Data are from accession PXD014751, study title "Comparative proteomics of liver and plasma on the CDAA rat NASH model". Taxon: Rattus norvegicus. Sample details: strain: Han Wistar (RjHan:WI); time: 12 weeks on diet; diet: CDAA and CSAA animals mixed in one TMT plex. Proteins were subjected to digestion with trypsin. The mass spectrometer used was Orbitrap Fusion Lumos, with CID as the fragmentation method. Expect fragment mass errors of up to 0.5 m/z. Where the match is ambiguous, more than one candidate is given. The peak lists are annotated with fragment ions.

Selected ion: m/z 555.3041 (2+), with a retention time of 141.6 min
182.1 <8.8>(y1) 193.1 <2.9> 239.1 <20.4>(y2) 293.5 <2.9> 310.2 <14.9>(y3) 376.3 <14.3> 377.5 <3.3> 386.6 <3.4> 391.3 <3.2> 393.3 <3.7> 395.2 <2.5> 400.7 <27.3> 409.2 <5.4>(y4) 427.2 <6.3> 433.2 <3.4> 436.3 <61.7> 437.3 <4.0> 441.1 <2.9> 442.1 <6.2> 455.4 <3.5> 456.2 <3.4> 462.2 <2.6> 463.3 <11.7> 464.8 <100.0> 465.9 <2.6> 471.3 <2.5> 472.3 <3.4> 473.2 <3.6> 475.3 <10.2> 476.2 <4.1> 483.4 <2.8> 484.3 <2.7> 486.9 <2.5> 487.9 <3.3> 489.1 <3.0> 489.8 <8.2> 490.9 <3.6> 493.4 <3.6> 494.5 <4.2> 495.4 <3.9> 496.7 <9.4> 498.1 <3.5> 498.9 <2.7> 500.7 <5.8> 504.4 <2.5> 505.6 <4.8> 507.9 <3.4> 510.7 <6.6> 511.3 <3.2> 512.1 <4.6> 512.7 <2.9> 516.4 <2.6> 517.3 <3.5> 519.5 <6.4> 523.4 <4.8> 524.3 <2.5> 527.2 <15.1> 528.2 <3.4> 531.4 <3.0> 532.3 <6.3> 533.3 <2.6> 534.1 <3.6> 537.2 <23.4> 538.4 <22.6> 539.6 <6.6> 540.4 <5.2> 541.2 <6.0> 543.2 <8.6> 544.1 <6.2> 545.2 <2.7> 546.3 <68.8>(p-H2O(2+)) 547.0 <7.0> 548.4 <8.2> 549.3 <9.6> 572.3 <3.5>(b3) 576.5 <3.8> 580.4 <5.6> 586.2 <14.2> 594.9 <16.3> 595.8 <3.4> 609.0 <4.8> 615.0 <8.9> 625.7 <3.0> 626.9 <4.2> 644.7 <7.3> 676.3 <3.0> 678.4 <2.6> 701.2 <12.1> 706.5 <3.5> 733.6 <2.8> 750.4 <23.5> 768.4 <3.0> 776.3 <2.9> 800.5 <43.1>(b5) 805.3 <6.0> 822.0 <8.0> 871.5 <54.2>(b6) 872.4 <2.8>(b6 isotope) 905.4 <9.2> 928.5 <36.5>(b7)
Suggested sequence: [TMT6plex]-TIQEVAGY (confident)
Formula: C47[13C]4H81N10[15N]O16 | Calculated monoisotopic mass: 1108.5967 Da | Residues the ladder does not order: T1-Q3